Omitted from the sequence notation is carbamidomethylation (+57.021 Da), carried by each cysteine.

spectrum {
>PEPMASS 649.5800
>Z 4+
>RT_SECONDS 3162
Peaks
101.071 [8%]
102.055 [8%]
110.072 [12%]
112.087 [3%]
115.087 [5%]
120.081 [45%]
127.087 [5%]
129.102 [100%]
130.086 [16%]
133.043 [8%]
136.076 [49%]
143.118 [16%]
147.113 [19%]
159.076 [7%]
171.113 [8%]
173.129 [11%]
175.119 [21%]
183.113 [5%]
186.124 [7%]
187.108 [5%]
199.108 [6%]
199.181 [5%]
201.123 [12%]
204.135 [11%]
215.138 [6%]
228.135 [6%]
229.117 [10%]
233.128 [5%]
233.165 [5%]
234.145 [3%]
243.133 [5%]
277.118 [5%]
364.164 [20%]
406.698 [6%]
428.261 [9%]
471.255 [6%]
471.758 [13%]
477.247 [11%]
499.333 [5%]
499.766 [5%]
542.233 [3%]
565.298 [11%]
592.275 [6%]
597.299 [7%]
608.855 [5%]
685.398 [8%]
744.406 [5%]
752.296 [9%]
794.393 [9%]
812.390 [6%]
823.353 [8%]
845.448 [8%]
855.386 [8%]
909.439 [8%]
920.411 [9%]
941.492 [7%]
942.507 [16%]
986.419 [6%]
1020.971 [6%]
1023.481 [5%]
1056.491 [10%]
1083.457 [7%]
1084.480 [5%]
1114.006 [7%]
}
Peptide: KKLDASILEDRDKPYACDICGK
Certainty: 99%
Modifications: only the fixed ones; Formula: C110H183N31O37S2; Precursor error: +2.9 ppm; Bonds covered: 11 of 21; Neutral mass: 2594.291 Da; Stretches of unproven order: L3-I7, L8-K13
Ions assigned: 102.055 is imm. E, 112.087 is imm. R-NH3, 129.102 is b2^2, 130.086 is y1-NH3, 133.043 is imm. C(cam), 136.076 is imm. Y, 147.113 is y1, 159.076 is int(AS), 173.129 is int(SI-CO), 183.113 is int(SI-H2O), 186.124 is y2-H2O, 187.108 is y2-NH3, 201.123 is int(SI), 204.135 is y2, 215.138 is int(LE-CO), 229.117 is int(LD), 243.133 is int(LE), 364.164 is y3, 477.247 is y4, 542.233 is y9^2, 592.275 is y5, 752.296 is y6, 823.353 is y7, 920.411 is y15^2, 986.419 is y8, 1083.457 is y9

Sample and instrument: Derived from Homo sapiens. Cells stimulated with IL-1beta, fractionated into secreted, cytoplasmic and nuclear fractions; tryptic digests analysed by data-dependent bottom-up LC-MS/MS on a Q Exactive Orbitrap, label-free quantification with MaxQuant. Sample details: strain: HUVEC (primary human umbilical vein endothelial cells); material: endothelial cells; treatment: interleukin 1-beta; extract: nuclear protein fraction; method: label-free DDA, Q Exactive. The sample was digested using trypsin. The fragmentation method was HCD.